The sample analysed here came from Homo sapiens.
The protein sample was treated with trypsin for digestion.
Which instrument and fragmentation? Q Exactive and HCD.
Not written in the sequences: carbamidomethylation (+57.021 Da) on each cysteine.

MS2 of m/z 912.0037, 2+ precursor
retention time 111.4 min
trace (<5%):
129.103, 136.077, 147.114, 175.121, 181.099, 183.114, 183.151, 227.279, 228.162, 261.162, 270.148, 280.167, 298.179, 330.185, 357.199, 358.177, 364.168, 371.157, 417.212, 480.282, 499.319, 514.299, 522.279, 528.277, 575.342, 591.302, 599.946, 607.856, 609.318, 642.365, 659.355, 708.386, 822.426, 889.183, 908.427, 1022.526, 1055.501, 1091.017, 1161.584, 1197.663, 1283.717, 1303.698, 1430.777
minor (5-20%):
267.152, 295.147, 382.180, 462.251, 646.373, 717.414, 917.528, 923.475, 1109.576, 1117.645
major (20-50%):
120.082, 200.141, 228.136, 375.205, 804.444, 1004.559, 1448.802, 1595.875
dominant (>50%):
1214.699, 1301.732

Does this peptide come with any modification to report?
Negative.

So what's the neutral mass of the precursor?
Computed: 1821.993 Da. Method: (m/z − 1.00728) × 2.

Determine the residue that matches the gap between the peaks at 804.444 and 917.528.
Peak-to-peak difference 113.084; matches leucine or isoleucine (L/I), residue mass 113.084.

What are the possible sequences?
NIFFSPLSLSAALGMVR
Est. probability: 99%
Runners-up: none found

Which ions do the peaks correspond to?
175.121 y1, 462.251 y4, 575.342 y5, 646.373 y6, 717.414 y7, 804.444 y8, 917.528 y9, 1004.559 y10, 1117.645 y11, 1214.699 y12, 607.856 y12++, 1301.732 y13, 1448.802 y14, 1595.875 y15, 228.136 b2, 375.205 b3, 522.279 b4, 1197.663 y12-NH3, 1283.717 y13-H2O, 642.365 y13-H2O++, 1430.777 y14-H2O, 357.199 b3-H2O, 358.177 b3-NH3, 591.302 b5-H2O, 200.141 a2, 261.162 int. IF, 267.152 int. FF-CO, 280.167 int. SPL-H2O, 295.147 int. FF, 298.179 int. SPL, 364.168 int. FFS-H2O, 382.180 int. FFS, 120.082 F immonium